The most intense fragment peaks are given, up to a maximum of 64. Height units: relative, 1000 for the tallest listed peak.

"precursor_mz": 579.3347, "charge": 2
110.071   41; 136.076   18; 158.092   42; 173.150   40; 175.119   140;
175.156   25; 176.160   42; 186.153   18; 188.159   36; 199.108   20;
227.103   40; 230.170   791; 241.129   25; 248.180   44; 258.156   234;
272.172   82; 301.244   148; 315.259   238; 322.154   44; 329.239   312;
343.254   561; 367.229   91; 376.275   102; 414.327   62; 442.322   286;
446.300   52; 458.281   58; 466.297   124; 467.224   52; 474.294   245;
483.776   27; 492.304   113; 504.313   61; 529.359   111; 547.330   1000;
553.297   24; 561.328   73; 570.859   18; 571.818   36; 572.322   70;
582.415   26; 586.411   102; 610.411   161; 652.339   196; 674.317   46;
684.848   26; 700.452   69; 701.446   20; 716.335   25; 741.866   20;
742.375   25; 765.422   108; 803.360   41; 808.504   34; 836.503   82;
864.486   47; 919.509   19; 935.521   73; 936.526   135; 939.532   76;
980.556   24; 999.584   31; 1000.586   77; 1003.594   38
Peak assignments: y(1) = 175.12 | y(2) = 322.15 | y(6) = 716.34 | b(1) = 329.24 | b(2) = 442.32 | b(4) = 610.41 | b(6) = 836.50 | y(1)-17 = 158.09 | y(2)-64 = 258.16 | y(6)-64 = 652.34 | y(7)-64 = 765.42 | a(1) = 301.24 | a(2) = 414.33 | a(4) = 582.42 | precursor-64(2+) = 547.33 | cleaved tag = 230.17
Ranked matches:
  (tmt)-VIPAPEM(ox)R (confidence 90%)
PTMs: a TMT 6/10/11-plex tag on the N-terminus and oxidation on M7
Monoisotopic mass: 1156.6477 Da
Precursor error: +6.2 ppm
Bonds covered: 5 of 7
Species: Mus musculus
Measured neutral mass: 1156.655 Da
Order taken from the database: P3-A4, P5-E6

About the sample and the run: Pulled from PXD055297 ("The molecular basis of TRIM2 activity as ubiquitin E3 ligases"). The study covers Homo sapiens and Mus musculus. Sample conditions: method: TMT isobaric labelling, high pH reversed-phase fractionation, nanoLC-MS/MS DDA; fraction: fraction 11. Protease for the digest: trypsin. Peptides were fragmented with HCD.